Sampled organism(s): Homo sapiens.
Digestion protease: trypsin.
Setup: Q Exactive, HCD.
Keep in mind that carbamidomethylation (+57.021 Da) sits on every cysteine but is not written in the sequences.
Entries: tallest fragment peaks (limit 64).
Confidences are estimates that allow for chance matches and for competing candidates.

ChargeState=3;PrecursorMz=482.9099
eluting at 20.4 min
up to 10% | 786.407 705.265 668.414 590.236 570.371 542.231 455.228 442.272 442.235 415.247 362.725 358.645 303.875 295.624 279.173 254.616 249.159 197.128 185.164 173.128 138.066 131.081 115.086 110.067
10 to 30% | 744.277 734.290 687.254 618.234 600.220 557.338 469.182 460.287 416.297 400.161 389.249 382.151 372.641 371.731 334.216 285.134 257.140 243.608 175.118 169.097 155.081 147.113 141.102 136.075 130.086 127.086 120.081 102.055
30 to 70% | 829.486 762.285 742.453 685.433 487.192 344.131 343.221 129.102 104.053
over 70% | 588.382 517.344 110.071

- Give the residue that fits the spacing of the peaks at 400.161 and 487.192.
  Observed difference: 87.031. Matching residue: serine (S). Residue mass: 87.032.

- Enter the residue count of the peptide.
  Residue count: 13.

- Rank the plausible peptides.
  HFN(deam)SMSGPATLRK, probability 0.99

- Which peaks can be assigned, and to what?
  - y1, 147.113
- y3, 416.297
- y4, 517.344
- y5, 588.382
- y6, 685.433
- y6²⁺, 343.221
- y7, 742.453
- y7²⁺, 371.731
- y8, 829.486
- y8²⁺, 415.247
- b2, 285.134
- b3, 400.161
- b4, 487.192
- b5, 618.234
- b6, 705.265
- b7, 762.285
- y1-H2O, 129.102
- y1-NH3, 130.086
- y5-H2O, 570.371
- y6-NH3, 668.414
- y6-H2O²⁺, 334.216
- y7-H2O²⁺, 362.725
- b3-H2O, 382.151
- b4-H2O, 469.182
- b5-H2O, 600.220
- b6-H2O, 687.254
- b6-H2O²⁺, 344.131
- b7-H2O, 744.277
- b7-H2O²⁺, 372.641
- a2, 257.140
- a5, 590.236
- a7, 734.290
- GP-CO internal, 127.086
- PA-CO internal, 141.102
- GP internal, 155.081
- PA internal, 169.097
- imm M, 104.053
- imm H, 110.071
- imm F, 120.081